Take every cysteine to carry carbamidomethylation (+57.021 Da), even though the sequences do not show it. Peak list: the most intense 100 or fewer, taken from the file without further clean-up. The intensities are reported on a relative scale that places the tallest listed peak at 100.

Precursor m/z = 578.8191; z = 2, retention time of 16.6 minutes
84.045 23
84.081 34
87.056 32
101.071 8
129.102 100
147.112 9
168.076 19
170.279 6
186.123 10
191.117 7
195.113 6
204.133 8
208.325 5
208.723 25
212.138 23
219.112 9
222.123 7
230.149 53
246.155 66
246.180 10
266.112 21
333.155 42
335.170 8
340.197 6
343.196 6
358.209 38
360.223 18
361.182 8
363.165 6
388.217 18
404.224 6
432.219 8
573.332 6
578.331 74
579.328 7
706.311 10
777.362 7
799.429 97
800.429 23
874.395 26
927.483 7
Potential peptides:
1. TKQPEVIDAR | 99%
Mods: none
Chemical formula: C49H85N15O17
Calculated mass: 1155.6248 Da
Error: -1.0 ppm
Intensity explained: 43%
Bond coverage: 5 of 9
Measured neutral mass: 1155.624 Da
Peak annotations:
84.045 → immonium E-H2O
84.081 → immonium K-NH3
101.071 → immonium Q
212.138 → b(2)-H2O
230.149 → b(2)
246.155 → y(2)
340.197 → b(3)-H2O
358.209 → b(3)
361.182 → y(3)
573.332 → y(5)
799.429 → y(7)
800.429 → y(7) isotope
927.483 → y(8)

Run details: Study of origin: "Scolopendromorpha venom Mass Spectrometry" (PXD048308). The sample: organism: Hemiscolopendra marginata; material: whole venom; extract: tryptic digest with spiked E. coli protein standards. enzyme=trypsin. Source instrument: Q Exactive HF.